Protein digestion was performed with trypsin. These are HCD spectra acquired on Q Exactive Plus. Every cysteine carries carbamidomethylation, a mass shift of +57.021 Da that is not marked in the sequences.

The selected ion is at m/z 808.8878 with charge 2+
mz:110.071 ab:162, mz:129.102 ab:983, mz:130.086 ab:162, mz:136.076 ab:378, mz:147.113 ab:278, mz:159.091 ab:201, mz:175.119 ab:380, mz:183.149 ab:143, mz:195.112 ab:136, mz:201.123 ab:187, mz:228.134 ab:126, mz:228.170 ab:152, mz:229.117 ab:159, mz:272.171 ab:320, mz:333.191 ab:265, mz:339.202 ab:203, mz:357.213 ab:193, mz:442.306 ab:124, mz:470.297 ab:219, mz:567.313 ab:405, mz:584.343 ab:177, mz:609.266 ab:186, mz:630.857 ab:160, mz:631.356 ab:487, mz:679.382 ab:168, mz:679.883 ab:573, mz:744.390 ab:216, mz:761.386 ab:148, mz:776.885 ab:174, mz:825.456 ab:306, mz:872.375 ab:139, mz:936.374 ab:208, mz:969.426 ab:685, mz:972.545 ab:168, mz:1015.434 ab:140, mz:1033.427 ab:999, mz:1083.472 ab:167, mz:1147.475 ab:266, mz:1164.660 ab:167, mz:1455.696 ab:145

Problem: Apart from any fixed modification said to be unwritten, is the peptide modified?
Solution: Yes, the peptide is modified: oxidation on M10.

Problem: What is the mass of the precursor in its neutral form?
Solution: Using (m/z − 1.00728) × 2, the mass is 1615.761 Da.

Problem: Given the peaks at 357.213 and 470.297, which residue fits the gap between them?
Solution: The gap equals 113.084 and corresponds to leucine or isoleucine (L/I), which has a residue mass of 113.084.

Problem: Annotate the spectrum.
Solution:
147.113	y1
333.191	y2
609.266	y4
936.374	y7
1033.427	y8
1147.475	y9
228.170	b2
357.213	b3
470.297	b4
584.343	b5
129.102	y1-H2O
130.086	y1-NH3
872.375	y7-CH4SO
969.426	y8-CH4SO
1083.472	y9-CH4SO
339.202	b3-H2O
567.313	b5-NH3
776.885	precursor-CH4SO^2+
159.091	imm. W

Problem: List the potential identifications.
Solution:
  KVEINPPDDM(ox)EWK (99%)